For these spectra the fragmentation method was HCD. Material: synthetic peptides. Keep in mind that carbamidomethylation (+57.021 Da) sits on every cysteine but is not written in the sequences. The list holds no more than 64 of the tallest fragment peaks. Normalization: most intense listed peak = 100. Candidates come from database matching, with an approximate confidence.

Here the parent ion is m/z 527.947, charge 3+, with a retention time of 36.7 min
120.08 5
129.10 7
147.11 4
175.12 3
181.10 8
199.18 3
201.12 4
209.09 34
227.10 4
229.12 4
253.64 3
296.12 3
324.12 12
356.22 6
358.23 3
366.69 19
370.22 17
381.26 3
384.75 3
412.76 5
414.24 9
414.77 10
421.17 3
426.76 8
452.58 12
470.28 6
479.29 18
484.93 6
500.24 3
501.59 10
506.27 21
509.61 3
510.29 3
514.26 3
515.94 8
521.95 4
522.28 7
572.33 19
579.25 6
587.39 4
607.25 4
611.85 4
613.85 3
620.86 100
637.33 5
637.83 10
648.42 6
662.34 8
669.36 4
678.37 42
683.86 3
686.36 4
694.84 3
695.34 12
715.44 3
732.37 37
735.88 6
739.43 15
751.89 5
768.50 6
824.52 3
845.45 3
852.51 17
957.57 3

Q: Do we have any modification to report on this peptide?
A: No modification to report.

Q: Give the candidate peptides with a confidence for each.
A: EPDPWELQLQKAK [firm, 99%]

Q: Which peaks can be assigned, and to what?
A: 147.11 y_1; 587.39 y_5; 715.44 y_6; 358.23 y_6²⁺; 414.77 y_7²⁺; 957.57 y_8; 479.29 y_8²⁺; 572.33 y_9²⁺; 620.86 y_10²⁺; 414.24 y_10³⁺; 678.37 y_11²⁺; 452.58 y_11³⁺; 484.93 y_12³⁺; 227.10 b_2; 129.10 y_1-H2O; 201.12 y_2-NH3; 470.28 y_8-H2O²⁺; 611.85 y_10-H2O²⁺; 669.36 y_11-H2O²⁺; 209.09 b_2-H2O; 324.12 b_3-H2O; 421.17 b_4-H2O; 607.25 b_5-H2O